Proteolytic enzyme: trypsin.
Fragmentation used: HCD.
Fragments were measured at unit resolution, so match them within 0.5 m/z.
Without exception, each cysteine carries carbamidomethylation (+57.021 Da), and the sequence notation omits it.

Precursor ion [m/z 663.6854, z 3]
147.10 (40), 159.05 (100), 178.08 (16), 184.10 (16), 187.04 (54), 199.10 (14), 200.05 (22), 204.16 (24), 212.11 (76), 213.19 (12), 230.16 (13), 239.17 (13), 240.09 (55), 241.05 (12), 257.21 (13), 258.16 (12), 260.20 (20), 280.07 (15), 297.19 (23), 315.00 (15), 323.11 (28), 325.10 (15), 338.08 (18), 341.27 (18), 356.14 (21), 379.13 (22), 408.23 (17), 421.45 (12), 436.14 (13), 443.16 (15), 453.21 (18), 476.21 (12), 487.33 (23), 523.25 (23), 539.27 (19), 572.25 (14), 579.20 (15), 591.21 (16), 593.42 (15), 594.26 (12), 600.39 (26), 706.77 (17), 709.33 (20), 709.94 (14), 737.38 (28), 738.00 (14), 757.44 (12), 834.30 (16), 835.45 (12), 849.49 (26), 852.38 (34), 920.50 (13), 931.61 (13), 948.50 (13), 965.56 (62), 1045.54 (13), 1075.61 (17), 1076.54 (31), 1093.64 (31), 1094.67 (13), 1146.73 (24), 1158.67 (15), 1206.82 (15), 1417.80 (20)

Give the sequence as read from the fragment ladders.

The precursor sits at m/z 663.6854 with charge 3+, so the neutral mass is 1988.034 Da.

y series, read from the C-terminus, starting from water plus a proton (19.018):
y1 147.10: +128.08 = K/Q
y2 260.20: +113.10 = L/I
y4 487.33: +227.13 = perhaps A + R, or K/Q + V, or L/I + N (order unknown)
y5 600.39: +113.06 = L/I
y6 737.38: +136.99 = H
y7 852.38: +115.00 = D
y8 965.56: +113.18 = L/I
y9 1093.64: +128.08 = K/Q
y10 1206.82: +113.18 = L/I
y12 1417.80: +210.98 = perhaps N + P (order unknown)
Last y -> MH+ (whole peptide): 571.24 = residues not identified by this step

The b ladder begins at 1.007 (a proton) and is read from the N-terminus:
b(n) 187.04: +186.03 = perhaps W, or A + D, or E + G, or S + V (order unknown)
b(n) 315.00: +127.96 = K/Q
b(n) 443.16: +128.16 = K/Q
b(n) 572.25: +129.09 = E

These singly charged ions give only part of the sequence: <186.03>(K/Q)(K/Q)E<210.98>L(K/Q)LDHL<227.13>L(K/Q). Read L as L or I.

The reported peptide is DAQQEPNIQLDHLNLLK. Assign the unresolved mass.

DA weighs 186.064, for the gap of 186.03.
PN weighs 211.096, for the gap of 210.98.
NL weighs 227.127, for the gap of 227.13.
Peptide mass: 1988.033 Da (calculated).

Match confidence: near certain, 99%
Ions assigned: 147.10: y1, 159.05: a2, 187.04: b2, 260.20: y2, 297.19: b3-H2O, 315.00: b3, 443.16: b4, 487.33: y4, 572.25: b5, 600.39: y5, 709.33: y12++, 737.38: y6, 852.38: y7, 948.50: y8-NH3, 965.56: y8, 1075.61: y9-H2O, 1093.64: y9, 1094.67: y9 13C, 1206.82: y10, 1417.80: y12